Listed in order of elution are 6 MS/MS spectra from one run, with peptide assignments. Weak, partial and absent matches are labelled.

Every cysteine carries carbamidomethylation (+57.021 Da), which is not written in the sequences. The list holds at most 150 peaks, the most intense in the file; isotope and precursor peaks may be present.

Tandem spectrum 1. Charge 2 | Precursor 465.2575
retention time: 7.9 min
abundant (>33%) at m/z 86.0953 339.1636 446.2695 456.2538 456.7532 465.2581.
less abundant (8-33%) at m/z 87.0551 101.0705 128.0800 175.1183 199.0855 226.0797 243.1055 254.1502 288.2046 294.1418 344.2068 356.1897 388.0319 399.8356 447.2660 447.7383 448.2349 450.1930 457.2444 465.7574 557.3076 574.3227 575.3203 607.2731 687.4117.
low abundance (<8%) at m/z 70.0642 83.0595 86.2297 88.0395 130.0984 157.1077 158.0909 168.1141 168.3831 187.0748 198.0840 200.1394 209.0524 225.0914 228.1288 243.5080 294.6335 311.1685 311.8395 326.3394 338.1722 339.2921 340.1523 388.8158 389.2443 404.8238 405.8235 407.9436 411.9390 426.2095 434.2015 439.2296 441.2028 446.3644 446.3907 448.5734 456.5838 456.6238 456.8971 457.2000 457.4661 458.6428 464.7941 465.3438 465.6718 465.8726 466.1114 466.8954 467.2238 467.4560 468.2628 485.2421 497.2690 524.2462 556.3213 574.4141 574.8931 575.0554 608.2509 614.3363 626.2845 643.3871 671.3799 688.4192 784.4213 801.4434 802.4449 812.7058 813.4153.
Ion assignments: y1 +R (175.12); y2 +L (288.20); y3 +T (389.24); y4 +G (446.27); y5 +Q (574.32); y6 +L (687.41); y6(2+) (344.21); y7 +N (801.44); b2 +QN (243.11); b3 +L (356.19); y1-H2O (157.11); y1-NH3 (158.09); y5-H2O (556.32); y5-NH3 (557.31); y7-NH3 (784.42); b2-H2O (225.09); b2-NH3 (226.08); b3-H2O (338.17); b3-NH3 (339.16); b4-NH3 (467.22); b5-NH3 (524.25); a1 (101.07); parent-H2O(2+) (456.25); parent(2+) (465.26); imm. L/I (86.10); imm. N (87.06); parent-H2O(2+) iso1 (456.75); parent(2+) iso1 (465.76); y6 iso1 (688.42); y7 iso1 (802.44)
Plausible peptides:
#1 QNLQGTLR - 0.99
Organism: Equus caballus

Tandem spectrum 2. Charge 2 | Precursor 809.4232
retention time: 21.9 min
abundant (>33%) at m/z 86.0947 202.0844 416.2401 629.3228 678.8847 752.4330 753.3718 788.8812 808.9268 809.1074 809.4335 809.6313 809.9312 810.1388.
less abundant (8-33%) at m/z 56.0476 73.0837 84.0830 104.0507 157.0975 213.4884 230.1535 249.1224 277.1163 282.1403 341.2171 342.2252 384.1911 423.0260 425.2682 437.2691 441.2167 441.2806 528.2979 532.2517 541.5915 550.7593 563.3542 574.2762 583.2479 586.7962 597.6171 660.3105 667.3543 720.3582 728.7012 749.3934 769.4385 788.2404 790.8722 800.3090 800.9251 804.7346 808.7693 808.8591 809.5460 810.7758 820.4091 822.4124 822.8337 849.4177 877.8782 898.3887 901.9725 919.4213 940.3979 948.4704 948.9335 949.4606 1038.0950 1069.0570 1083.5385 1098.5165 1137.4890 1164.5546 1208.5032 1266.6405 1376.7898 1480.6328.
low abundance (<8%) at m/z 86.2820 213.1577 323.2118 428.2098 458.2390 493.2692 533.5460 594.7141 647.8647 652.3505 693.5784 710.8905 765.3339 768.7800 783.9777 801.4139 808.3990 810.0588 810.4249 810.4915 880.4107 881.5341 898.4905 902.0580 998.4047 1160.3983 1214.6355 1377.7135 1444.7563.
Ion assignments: y6 (720.36); y7 +E (849.42); y8 +V (948.47); y10 +SE (1164.55); b3 +QIV (341.22); b7 (769.44); b8 +E (898.49); y10-NH3(2+) (574.28); b3-H2O (323.21); b4-NH3 (437.27); b7-NH3 (752.43); parent-NH3(2+) (800.93); imm. L/I (86.09)
Plausible peptides:
#1 QIVLSEVEAQTLCK - 0.90
Organism: Equus caballus

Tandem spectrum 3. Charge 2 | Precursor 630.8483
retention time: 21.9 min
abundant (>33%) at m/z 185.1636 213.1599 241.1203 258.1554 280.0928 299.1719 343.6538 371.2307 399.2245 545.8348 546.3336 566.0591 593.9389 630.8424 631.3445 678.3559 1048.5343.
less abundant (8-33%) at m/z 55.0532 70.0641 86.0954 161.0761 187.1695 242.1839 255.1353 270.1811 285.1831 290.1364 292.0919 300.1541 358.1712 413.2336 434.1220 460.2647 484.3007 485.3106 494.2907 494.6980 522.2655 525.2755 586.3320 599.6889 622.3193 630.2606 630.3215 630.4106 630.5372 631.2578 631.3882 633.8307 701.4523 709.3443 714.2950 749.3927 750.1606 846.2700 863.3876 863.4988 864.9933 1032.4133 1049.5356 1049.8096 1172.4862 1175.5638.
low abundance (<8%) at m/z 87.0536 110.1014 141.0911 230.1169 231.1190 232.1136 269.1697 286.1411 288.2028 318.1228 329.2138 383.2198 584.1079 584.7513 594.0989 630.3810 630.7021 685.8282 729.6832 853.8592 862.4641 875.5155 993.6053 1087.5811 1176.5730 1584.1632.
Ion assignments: y5 (678.36); y6 +A (749.39); y9 +GEI (1048.53); b2 +LV (213.16); b3 +G (270.18); b4 +E (399.22); b5-H2O (494.29); a2 (185.16); a3 (242.18); a4 (371.23); int. VGE (286.14); int. GEI (300.15); imm. L/I (86.10); y9 iso1 (1049.54)
Plausible peptides:
#1 LVGEIAFQLDR - 0.85
#2 IVGEIAFQLDR - 0.10
Leucine and isoleucine cannot be told apart here.

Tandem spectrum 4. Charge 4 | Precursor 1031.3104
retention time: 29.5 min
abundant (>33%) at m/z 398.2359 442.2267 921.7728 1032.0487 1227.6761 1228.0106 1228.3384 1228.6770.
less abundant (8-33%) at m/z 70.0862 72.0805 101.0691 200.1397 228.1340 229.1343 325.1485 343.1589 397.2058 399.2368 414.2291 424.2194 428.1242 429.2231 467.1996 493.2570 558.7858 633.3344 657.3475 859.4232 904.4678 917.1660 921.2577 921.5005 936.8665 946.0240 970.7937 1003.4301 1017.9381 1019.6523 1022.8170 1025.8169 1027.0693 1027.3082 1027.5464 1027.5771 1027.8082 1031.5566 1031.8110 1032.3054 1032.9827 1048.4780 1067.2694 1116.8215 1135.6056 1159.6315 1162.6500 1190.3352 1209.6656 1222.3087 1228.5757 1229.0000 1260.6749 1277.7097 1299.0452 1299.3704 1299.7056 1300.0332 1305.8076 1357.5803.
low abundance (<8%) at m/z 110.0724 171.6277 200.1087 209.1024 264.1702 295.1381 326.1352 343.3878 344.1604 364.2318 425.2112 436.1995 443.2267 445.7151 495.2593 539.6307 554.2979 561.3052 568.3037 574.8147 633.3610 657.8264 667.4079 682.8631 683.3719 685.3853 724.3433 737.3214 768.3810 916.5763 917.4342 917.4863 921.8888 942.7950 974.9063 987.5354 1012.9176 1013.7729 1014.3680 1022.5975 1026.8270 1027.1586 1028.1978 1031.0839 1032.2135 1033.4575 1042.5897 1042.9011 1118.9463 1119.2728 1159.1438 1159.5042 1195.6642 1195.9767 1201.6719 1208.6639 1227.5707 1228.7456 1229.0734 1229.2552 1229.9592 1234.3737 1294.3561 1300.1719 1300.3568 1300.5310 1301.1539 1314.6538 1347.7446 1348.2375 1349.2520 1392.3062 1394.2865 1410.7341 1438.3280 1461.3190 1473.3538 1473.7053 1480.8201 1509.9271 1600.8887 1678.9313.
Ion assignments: y5 (493.26); y7 +ED (737.32); y22(2+) (1159.14); y23(2+) +V (1208.66); y27(3+) (936.87); y28(2+) +I (1461.32); y30(3+) +FG (1042.59); y33(3+) +TGA (1118.95); y36(3+) +PTQ (1227.68); y37(3+) +V (1260.67); y38(3+) +D (1299.05); b2 +QV (228.13); b3 +D (343.16); b4 +V (442.23); b7 +PTQ (768.38); b13 (1314.65); y29-H2O(2+) (1480.82); b3-H2O (325.15); b3-NH3 (326.14); b4-H2O (424.22); b4-NH3 (425.21); b14-NH3 (1410.73); a1 (101.07); a2 (200.14); a4 (414.23); parent-NH3(4+) (1027.07); imm. V (72.08); imm. H (110.07); b3 iso1 (344.16); b4 iso1 (443.23); y33(3+) iso1 (1119.27); y36(3+) iso1 (1228.01); y36(3+) iso2 (1228.34); y36(3+) iso3 (1228.68); y38(3+) iso1 (1299.37); y38(3+) iso2 (1299.71); y38(3+) iso3 (1300.03)
Plausible peptides:
#1 QVDVPTQTGAFGILAAHVPTLQVLRPGLVVVHAEDGTTSK - 0.60

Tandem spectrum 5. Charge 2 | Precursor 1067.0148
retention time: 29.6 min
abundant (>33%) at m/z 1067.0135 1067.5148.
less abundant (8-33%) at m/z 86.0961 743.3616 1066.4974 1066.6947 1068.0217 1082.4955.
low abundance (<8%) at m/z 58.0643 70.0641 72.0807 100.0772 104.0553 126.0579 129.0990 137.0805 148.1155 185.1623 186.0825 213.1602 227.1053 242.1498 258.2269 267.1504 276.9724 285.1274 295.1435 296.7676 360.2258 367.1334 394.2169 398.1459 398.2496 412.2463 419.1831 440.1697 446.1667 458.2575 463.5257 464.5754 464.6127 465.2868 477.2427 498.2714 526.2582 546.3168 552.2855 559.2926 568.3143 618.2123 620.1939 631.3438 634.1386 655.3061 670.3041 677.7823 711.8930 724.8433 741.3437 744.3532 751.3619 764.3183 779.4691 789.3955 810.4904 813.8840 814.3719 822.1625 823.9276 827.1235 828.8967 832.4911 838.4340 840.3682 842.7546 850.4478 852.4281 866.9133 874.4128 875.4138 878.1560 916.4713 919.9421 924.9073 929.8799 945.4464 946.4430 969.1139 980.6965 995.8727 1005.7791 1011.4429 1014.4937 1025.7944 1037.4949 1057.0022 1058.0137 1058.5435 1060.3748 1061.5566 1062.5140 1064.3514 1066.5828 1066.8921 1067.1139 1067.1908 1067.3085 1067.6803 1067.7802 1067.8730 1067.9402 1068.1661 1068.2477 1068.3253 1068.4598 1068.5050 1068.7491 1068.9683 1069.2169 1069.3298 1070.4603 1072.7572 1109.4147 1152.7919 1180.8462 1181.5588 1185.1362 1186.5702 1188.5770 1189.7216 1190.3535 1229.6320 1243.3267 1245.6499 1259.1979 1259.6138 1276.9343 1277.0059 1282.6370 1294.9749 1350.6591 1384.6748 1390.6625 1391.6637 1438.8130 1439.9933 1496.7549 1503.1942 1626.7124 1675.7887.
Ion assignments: y3 +PWR (458.26); y6 +PGM (743.36); y7 +M (874.41); y8 +A (945.45); y9 +H (1082.50); y10 +V (1181.56); y14 (1626.71); y14(2+) (813.88); y16(2+) +VL (919.94); b2 +FF (295.14); b3 +V (394.22); b10 (1188.58); b11 +A (1259.61); b12 +M (1390.66); b13(2+) +P (744.35); b15 +GM (1675.79); y12-H2O (1391.66); y13-H2O(2+) (724.84); a2 (267.15); parent(2+) (1067.01); int. FVL (360.23); int. LCGD (446.17); imm. P (70.06); imm. V (72.08); imm. L/I (86.10); imm. M (104.06)
Plausible peptides:
#1 FFVLCGDLVHAMPGMPWR - 0.99

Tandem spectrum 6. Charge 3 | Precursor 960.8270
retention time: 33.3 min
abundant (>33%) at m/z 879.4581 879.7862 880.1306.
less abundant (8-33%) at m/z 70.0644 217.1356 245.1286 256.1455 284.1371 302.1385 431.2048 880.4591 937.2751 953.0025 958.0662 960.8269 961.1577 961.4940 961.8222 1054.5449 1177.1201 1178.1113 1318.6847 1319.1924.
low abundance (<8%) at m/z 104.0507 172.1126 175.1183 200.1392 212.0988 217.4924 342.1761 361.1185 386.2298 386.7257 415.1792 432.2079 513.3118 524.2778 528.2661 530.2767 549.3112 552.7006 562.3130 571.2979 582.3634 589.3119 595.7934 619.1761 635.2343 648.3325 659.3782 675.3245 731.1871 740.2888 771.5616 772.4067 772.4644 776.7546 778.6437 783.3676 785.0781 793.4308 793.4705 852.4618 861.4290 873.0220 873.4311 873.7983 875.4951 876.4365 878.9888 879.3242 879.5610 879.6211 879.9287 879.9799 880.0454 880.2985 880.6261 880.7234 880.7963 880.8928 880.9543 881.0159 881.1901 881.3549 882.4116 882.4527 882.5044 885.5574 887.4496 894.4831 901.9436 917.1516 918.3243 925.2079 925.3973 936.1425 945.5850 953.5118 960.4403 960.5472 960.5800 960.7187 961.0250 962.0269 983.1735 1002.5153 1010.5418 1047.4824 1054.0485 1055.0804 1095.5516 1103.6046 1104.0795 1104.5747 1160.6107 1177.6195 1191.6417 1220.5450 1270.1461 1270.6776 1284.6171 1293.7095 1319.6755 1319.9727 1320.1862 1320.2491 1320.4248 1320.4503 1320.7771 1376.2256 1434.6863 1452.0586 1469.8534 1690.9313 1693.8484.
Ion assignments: y1 +R (175.12); y5 (659.38); y6 +I (772.46); y7 +L (885.56); y15(2+) (953.00); y16(2+) +D (1010.54); y17(2+) +S (1054.05); y18(2+) +V (1103.60); y19(2+) +F (1177.12); y20(2+) +W (1270.15); y21(2+) +P (1318.68); y21(3+) (879.46); y22(3+) +I (917.15); b2 +MI (245.13); b4 +PW (528.27); b5 +F (675.32); b7 +VS (861.43); y4-NH3 (513.31); y12-H2O(2+) (793.43); a2 (217.14); parent(3+) (960.83); int. PWF (431.20); int. PWFV (530.28); imm. P (70.06); imm. M (104.05); int. PWF iso1 (432.21); y21(3+) iso1 (879.79); y15(2+) iso1 (953.51); parent(3+) iso1 (961.16); parent(3+) iso2 (961.49); parent(3+) iso3 (961.82); y17(2+) iso1 (1054.54); y19(2+) iso1 (1177.62); y19(2+) iso2 (1178.11); y21(2+) iso1 (1319.19)
Plausible peptides:
#1 MIPWFVSDTTVRDFNWLIEQVKR - 0.99
Organism: Equus caballus

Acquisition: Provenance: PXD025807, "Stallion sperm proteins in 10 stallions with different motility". Sample: Equus caballus. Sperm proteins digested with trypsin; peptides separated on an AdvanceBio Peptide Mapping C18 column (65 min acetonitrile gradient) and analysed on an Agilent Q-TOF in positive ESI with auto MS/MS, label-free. The sample: material: spermatozoa; method: reversed-phase UHPLC, positive ESI, Q-TOF, auto MS/MS, label-free. Proteins were cut into peptides with trypsin. Ions fragmented via CID.